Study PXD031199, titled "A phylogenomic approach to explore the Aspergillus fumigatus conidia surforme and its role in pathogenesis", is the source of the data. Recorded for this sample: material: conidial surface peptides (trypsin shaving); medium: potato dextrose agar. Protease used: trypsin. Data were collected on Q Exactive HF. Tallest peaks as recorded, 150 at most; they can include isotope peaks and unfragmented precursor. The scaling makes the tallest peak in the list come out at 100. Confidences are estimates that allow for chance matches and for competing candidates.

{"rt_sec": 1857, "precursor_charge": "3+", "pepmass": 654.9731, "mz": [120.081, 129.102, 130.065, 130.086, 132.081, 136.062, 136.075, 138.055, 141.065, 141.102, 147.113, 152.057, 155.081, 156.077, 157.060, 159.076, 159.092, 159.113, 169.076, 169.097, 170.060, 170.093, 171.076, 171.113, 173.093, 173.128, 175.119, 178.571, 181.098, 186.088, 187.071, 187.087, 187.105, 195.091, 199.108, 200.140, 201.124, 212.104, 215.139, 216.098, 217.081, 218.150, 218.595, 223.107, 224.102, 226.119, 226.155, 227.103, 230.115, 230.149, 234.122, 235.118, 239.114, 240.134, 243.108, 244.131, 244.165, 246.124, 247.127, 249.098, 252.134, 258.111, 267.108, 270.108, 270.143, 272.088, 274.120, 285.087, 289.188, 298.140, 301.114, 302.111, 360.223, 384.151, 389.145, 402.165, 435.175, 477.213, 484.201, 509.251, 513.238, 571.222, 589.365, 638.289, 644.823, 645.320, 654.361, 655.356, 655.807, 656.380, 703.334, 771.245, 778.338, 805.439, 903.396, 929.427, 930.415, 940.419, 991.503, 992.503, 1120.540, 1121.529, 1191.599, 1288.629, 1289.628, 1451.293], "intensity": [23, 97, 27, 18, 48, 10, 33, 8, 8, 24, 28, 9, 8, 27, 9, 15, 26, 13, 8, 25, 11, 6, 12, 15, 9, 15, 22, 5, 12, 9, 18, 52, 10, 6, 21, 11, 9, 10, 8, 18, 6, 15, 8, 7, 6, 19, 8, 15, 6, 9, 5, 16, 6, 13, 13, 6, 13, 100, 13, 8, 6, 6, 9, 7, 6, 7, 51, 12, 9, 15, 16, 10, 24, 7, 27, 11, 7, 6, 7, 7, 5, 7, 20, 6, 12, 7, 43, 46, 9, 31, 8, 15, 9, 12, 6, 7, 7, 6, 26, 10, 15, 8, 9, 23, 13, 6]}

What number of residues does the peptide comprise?
Peptide length = 19 residues.

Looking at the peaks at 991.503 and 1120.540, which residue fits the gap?
The spacing of 129.037 matches glutamate (E), whose residue mass is 129.043.

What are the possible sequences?
SWDANTPAEGETDTKAAAK
Probability correct: 0.99

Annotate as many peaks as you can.
129.102 = y1-18; 130.086 = y1-17; 147.113 = y1; 159.092 = imm W; 200.140 = y2-18; 201.124 = y2-17; 218.150 = y2; 246.124 = a2; 247.127 = a2 13C; 252.134 = TPA-18 internal; 270.143 = TPA internal; 274.120 = b2; 289.188 = y3; 298.140 = PAE internal; 301.114 = DAN internal; 360.223 = y4; 389.145 = b3; 402.165 = DANT internal; 484.201 = PAEGE internal; 589.365 = y6; 644.823 = y13(2+); 645.320 = y13(2+) 13C; 805.439 = y8; 929.427 = y18-18(2+); 991.503 = y10; 992.503 = y10 13C; 1120.540 = y11; 1191.599 = y12; 1288.629 = y13; 1289.628 = y13 13C

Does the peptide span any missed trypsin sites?
Cleavage was missed after K15, for a total of 1.

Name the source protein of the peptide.
54S ribosomal protein L36, mitochondrial (ALT_5719, A0AAN6BPQ1, Aspergillus lentulus), residues 106 to 124.